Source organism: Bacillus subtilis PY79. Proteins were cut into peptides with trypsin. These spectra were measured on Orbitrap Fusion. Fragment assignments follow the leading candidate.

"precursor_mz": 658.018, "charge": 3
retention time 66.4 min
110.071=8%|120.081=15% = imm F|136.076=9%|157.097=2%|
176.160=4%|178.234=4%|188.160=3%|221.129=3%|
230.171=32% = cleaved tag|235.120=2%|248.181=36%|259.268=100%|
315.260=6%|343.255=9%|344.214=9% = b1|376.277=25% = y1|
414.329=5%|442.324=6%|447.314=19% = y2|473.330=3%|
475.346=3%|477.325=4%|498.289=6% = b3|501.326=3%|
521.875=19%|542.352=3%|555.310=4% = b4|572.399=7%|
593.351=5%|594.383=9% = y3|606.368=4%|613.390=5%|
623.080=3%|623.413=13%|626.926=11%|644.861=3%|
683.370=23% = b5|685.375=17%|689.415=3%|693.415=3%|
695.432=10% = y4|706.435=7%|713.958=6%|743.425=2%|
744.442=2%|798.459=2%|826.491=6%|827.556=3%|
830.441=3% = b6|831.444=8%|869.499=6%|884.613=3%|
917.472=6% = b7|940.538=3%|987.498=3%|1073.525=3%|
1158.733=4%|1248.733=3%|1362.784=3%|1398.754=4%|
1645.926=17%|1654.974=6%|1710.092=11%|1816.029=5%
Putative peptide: [TMT6plex]-NPGGQFSSC[Carbamidomethyl]LTFAK[TMT6plex]
Match probability: 99%
Lower-ranked matches: nothing close
Mods: a TMT 6/10/11-plex tag on the N-terminus, carbamidomethylation on C9 and a TMT 6/10/11-plex tag on K14; Share of listed intensity explained: 28%; Backbone bonds with an ion: 10 of 13; Source protein: Putative phage-related protein YobO (yobO, O34433); Residues: 185-198; Order taken from the database: P2-G3, S8-L10